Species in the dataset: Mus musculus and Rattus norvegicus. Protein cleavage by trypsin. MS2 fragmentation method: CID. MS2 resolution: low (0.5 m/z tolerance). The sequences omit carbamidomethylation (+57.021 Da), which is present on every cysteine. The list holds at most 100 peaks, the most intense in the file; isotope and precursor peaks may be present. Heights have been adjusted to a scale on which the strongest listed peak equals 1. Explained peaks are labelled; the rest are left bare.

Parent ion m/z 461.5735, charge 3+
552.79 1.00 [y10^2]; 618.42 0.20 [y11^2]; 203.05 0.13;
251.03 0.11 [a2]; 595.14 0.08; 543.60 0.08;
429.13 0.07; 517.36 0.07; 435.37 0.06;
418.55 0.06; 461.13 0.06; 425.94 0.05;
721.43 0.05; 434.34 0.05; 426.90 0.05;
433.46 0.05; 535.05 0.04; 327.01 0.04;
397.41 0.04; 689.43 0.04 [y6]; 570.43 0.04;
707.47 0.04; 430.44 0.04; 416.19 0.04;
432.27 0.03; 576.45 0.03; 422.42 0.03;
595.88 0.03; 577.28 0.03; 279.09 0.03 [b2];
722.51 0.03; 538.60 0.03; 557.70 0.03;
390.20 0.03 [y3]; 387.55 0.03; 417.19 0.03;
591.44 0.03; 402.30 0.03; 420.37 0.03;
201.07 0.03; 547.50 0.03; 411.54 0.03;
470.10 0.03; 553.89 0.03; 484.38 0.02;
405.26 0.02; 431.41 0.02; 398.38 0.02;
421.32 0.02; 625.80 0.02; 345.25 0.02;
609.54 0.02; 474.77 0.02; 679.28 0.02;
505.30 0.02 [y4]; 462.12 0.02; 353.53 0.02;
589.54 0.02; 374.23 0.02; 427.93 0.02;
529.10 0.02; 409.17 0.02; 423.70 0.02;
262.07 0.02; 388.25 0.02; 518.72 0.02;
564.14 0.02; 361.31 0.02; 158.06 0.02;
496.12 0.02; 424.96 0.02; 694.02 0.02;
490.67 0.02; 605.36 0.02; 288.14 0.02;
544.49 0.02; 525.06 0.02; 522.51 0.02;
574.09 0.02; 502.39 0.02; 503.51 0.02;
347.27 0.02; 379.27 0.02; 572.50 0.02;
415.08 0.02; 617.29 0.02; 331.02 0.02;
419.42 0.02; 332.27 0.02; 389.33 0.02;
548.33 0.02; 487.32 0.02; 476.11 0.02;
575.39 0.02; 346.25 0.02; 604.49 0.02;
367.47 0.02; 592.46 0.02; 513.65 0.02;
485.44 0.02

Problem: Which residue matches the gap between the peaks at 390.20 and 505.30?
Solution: The gap amounts to 115.10; the matching residue is aspartate (D) at residue mass 115.03.

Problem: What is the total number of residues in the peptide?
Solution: Number of residues: 12.

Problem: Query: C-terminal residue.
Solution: Arginine, i.e. R.

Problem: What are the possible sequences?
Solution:
* FMADTKIADSKR (99%)

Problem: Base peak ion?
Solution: The peak at m/z 552.79 is the ion y10^2, which here means the last 10 residues (ADTKIADSKR), charge 2+.

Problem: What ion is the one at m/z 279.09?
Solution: Peak m/z 279.09 -> b2: the first 2 residues (FM), charge 1+.

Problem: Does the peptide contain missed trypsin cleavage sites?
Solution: 2; cleavage was missed after K6 and K11.